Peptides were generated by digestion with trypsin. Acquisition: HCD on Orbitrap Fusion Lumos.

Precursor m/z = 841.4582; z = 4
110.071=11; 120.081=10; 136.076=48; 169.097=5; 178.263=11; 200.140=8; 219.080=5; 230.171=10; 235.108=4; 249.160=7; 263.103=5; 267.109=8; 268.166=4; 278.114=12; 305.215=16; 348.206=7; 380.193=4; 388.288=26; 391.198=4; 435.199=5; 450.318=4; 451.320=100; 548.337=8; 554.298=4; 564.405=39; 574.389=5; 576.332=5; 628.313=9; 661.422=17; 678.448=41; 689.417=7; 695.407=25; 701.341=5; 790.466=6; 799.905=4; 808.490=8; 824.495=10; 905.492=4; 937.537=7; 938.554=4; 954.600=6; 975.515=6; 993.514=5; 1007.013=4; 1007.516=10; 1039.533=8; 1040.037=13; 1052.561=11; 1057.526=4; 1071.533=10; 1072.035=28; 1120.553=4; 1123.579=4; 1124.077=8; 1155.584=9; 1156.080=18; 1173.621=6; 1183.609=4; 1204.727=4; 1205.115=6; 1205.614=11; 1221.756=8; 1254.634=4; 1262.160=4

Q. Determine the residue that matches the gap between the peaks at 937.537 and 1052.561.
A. The two peaks differ by 115.024; this matches aspartate (D), residue mass 115.027.

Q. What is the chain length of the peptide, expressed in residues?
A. The peptide has 23 residues.

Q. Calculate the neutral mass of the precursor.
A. First m/z − 1.00728, then × 4: 3361.804 Da.

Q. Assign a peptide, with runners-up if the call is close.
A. FDK[+304.2071]IEDMAM[+15.9949]LTFLHEPAVLYNLK[+304.2071]
Reliability: fairly confident, 95%

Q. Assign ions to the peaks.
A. imm. H at 110.071; imm. F at 120.081; imm. Y at 136.076; PA internal at 169.097; AM[+15.9949] internal at 219.080; a_2 at 235.108; b_2 at 263.103; HE internal at 267.109; PAV internal at 268.166; YN internal at 278.114; cleaved tag at 305.215; b_3²⁺ at 348.206; LHE internal at 380.193; LYN internal at 391.198; HEPA internal at 435.199; y_1 at 451.320; DK[+304.2071] internal at 548.337; y_2 at 564.405; y_3-NH3 at 661.422; y_3 at 678.448; b_3 at 695.407; b_9²⁺ at 701.341; DK[+304.2071]IE internal at 790.466; b_4 at 808.490; b_5 at 937.537; y_5 at 954.600; b_14²⁺ at 1007.013; b_6 at 1052.561; b_15²⁺ at 1071.533; b_17²⁺ at 1155.584; b_17²⁺ iso1 at 1156.080; b_7 at 1183.609; y_8-NH3 at 1204.727; b_18²⁺ at 1205.115; b_18²⁺ iso1 at 1205.614; y_8 at 1221.756; b_8 at 1254.634

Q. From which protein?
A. Myosin-6 (Myh6, Q02566), residues 84 to 106; the same sequence is also encoded elsewhere (other genes: 1).

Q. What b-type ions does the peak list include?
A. b2, b3, b4, b5, b6, b7, b8, b9, b14, b15, b17 and b18.

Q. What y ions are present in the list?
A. y1, y2, y3, y5 and y8.